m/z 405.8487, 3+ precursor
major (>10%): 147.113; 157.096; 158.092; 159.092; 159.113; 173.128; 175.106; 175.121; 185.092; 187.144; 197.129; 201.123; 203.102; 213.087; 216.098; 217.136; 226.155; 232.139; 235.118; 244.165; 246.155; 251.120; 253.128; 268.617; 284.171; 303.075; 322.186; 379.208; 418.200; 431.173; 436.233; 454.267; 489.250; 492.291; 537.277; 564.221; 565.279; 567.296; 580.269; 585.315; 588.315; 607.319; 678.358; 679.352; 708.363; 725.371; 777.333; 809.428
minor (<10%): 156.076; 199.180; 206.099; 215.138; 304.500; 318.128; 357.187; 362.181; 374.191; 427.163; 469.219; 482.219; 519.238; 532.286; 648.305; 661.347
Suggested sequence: MPDM[Oxidation]HVNMPK
Confidence: 55%
Could also be: M[Oxidation]PDMHVNMPK [35%]
From protein: Neuroblast differentiation-associated protein AHNAK (AHNAK, Q09666) | Precursor neutral mass: 1214.524 Da
Identified fragments (top candidate): {"y1": 147.11, "y2": 244.17, "y4": 489.25, "y5": 588.32, "y6": 725.37, "y2-H2O": 226.16, "y6-NH3": 708.36, "b4-CH4SO": 427.16, "b5-CH4SO": 564.22, "b7-CH4SO": 777.33}

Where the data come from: The sample is from Homo sapiens. Conditions of this sample: material: cells; extract: streptavidin pull-down of biotinylated proteins. The proteins underwent trypsin digestion. Data acquired on Q Exactive HF. Note that fragments of known charge are reported as if singly charged.